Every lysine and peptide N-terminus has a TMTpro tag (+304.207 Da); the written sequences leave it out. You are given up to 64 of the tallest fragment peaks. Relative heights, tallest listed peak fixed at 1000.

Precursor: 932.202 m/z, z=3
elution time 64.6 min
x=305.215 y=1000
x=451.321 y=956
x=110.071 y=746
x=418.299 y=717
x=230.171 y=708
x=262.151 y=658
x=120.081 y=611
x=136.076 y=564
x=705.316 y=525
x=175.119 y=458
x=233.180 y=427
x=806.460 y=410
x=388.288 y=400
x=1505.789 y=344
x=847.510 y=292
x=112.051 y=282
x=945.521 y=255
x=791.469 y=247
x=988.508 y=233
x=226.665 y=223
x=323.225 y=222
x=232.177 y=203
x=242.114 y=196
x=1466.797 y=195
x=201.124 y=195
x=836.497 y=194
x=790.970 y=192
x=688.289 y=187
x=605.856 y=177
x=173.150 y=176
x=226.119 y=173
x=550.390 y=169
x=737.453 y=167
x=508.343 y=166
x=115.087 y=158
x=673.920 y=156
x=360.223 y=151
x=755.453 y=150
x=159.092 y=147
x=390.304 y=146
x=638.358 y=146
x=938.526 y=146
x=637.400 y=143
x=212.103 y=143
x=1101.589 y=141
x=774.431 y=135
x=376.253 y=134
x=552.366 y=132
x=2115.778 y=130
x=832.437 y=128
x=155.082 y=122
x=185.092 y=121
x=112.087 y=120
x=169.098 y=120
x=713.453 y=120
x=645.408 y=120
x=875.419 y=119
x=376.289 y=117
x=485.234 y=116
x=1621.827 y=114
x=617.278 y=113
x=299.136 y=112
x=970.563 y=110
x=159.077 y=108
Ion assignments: 175.119 [y1]; 262.151 [y2]; 705.316 [y7]; 875.419 [y9]; 988.508 [y10]; 1101.589 [y11]; 1505.789 [y15]; 418.299 [b1]; 645.408 [b7++]; 673.920 [b8++]; 755.453 [b9++]; 790.970 [b10++]; 847.510 [b11++]; 688.289 [y7-NH3]; 390.304 [a1]; 226.119 [internal AGP]; 242.114 [internal PGS]; 112.087 [Imm-R-NH3]; 136.076 [Imm-Y]; 305.215 [cleaved tag]; 791.469 [b10++ M+1]
Ranking:
  IKVAGPN(deam)GYAILLAVPGSSDSR (95%)
Elemental formula: C113[13C]14H210N28[15N]4O37; Theoretical neutral mass: 2793.5886 Da; Cleavages seen: 11 of 21; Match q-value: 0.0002; Organism: Homo sapiens; Residues whose order the peaks leave open: K2-N7, A14-V15, P16-D20

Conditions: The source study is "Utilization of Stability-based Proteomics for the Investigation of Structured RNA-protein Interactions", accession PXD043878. Biological source: Homo sapiens. The sample: strain: LNCaP; material: nuclear lysate. Proteolysis: trypsin. The fragmentation method was HCD, and the measurements were made on Orbitrap Exploris 480.